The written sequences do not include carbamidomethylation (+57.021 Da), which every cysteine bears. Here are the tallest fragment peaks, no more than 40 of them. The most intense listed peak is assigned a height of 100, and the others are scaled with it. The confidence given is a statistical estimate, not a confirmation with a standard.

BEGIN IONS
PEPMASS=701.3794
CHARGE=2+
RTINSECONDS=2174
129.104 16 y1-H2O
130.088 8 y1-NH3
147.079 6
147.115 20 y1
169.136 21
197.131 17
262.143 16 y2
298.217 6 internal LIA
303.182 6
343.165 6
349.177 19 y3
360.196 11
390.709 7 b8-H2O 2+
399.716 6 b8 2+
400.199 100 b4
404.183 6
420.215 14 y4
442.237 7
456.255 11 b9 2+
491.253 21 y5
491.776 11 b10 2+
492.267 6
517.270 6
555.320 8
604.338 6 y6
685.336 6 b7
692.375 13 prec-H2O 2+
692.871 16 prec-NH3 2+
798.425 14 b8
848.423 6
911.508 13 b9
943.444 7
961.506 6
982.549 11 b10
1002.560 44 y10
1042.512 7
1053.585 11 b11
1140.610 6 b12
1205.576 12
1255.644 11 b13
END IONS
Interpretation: RAGDPSTLIAASDK
P(correct): 99%
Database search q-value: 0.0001; Protein: UDP-glucose 4-epimerase (galE, A0AAW9JYU7); Location: 282-295; Precursor neutral mass: 1400.744 Da

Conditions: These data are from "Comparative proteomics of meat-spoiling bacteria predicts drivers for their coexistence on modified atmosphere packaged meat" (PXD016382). Conditions of this sample: material: bacterial cells; medium: meat simulation medium; time: exponential growth phase. Proteins were cut into peptides with trypsin. Setup: Q Exactive HF-X, HCD.